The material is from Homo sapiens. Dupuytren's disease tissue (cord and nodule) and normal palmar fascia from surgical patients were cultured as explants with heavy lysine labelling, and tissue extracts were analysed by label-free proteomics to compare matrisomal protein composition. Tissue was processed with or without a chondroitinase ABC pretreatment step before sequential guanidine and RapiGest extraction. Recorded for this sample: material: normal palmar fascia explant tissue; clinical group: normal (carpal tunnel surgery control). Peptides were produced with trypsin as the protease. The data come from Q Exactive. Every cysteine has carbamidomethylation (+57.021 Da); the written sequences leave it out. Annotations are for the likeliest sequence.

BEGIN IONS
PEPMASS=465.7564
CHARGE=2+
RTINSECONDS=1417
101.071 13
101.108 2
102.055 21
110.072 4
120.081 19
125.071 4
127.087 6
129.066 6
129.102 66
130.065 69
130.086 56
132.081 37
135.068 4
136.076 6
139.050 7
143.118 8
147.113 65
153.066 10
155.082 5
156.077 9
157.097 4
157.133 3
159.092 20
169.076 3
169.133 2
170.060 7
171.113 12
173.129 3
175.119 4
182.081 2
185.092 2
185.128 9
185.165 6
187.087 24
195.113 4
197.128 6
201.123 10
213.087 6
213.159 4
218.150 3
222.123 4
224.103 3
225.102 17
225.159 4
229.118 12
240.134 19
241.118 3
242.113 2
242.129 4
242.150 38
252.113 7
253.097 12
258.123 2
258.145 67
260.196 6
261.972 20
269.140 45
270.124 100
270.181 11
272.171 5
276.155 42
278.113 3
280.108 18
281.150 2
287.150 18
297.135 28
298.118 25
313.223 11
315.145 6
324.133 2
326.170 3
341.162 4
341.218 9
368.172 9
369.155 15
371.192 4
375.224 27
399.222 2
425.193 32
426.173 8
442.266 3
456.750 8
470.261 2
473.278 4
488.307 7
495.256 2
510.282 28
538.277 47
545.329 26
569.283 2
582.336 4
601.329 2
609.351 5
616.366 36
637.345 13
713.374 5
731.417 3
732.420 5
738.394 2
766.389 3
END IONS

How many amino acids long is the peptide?
Length: 8 residues.

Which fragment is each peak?
101.071 -> a1 | 101.108 -> imm(K) | 102.055 -> imm(E) | 129.066 -> int AG | 129.102 -> y1-18 | 130.086 -> y1-17 | 143.118 -> int GL-28 | 147.113 -> y1 | 159.092 -> imm(W) | 171.113 -> int GL | 185.165 -> int LV-28 | 201.123 -> int VE-28 | 213.159 -> int LV | 229.118 -> int VE | 242.150 -> int AGL | 258.123 -> int WA | 258.145 -> y2-18 | 270.181 -> int GLV | 276.155 -> y2 | 287.150 -> a2 | 297.135 -> b2-18 | 298.118 -> b2-17 | 315.145 -> b2 | 341.218 -> int AGLV | 368.172 -> b3-18 | 369.155 -> b3-17 | 375.224 -> y3 | 399.222 -> int GLVE | 425.193 -> b4-18 | 426.173 -> b4-17 | 456.750 -> prec-18^2 | 488.307 -> y4 | 538.277 -> b5-18 | 545.329 -> y5 | 616.366 -> y6 | 637.345 -> b6-18 | 766.389 -> b7-18

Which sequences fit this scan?
QWAGLVEK (near certain)